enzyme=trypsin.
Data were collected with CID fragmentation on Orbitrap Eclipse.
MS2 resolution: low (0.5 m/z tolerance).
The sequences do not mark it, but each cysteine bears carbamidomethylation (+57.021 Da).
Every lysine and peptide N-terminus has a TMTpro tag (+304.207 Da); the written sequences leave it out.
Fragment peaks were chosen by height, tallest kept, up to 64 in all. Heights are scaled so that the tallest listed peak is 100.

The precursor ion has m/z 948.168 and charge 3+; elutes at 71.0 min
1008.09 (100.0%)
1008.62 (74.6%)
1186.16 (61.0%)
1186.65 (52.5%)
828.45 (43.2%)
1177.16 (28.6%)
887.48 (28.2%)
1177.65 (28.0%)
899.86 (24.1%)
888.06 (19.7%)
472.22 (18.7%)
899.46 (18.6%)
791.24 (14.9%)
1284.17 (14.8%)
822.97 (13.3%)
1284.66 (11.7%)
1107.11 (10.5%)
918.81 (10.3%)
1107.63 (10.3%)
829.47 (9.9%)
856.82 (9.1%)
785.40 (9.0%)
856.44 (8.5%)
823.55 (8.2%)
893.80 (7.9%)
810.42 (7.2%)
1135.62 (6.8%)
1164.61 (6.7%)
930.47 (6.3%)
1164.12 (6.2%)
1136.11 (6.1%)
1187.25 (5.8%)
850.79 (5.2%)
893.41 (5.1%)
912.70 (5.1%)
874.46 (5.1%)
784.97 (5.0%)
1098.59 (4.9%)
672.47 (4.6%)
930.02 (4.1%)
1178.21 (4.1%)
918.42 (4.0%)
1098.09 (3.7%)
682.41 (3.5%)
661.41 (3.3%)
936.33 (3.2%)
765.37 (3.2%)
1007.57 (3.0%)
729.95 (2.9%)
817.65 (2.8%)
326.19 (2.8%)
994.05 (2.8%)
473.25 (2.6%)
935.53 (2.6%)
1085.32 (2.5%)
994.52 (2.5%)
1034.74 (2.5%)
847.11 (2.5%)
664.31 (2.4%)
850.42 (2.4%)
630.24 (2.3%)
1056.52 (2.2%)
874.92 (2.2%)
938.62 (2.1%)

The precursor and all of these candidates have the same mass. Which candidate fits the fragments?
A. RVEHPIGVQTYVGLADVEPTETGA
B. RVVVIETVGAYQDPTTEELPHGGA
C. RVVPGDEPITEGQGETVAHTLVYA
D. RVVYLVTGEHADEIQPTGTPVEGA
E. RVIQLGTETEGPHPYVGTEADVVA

Answer: D

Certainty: near certain
Peaks accounted for: [(472.22, "y5"), (473.25, "y5 iso1"), (630.24, "y7"), (661.41, "b9^2"), (729.95, "b10^2"), (791.24, "b19^3"), (810.42, "y9-H2O"), (822.97, "b12^2"), (828.45, "y9"), (829.47, "y9 iso1"), (856.82, "b21^3"), (887.48, "b13^2"), (899.86, "b22^3"), (918.81, "b23^3"), (1008.09, "b15^2"), (1034.74, "b6"), (1056.52, "b16^2"), (1107.11, "b17^2"), (1177.16, "b19-H2O^2"), (1186.16, "b19^2"), (1284.17, "b21^2")]